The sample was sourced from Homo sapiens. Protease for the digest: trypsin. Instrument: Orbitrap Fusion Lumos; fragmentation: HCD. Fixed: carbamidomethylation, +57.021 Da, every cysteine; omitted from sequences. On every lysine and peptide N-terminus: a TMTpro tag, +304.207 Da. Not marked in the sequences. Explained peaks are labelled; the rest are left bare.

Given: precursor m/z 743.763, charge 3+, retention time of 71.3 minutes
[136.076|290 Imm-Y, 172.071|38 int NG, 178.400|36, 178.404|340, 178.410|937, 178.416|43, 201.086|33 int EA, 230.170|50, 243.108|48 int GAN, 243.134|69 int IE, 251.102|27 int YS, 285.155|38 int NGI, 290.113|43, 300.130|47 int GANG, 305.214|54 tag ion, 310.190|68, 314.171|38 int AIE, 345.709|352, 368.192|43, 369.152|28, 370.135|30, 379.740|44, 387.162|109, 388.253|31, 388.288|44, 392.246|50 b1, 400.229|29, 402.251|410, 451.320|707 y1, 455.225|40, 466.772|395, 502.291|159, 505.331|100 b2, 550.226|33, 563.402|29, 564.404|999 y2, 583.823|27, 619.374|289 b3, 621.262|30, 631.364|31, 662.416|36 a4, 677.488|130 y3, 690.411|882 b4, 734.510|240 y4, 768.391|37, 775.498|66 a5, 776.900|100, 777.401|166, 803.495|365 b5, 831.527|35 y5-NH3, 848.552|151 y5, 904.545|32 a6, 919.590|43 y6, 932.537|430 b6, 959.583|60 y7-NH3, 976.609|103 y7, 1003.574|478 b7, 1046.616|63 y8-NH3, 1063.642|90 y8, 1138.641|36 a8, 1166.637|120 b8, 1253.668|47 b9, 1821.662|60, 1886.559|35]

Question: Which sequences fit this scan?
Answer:
  SINAIEAYSGANGILK	99%

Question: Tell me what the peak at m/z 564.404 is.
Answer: mz=564.404; ion=y2; description=the last 2 residues (LK), charge 1+

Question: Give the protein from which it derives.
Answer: 3-hydroxyisobutyrate dehydrogenase, mitochondrial (HIBADH, P31937), residues 106 to 121.

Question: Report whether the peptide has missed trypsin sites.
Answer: It has none.

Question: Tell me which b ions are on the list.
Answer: b1, b2, b3, b4, b5, b6, b7, b8 and b9.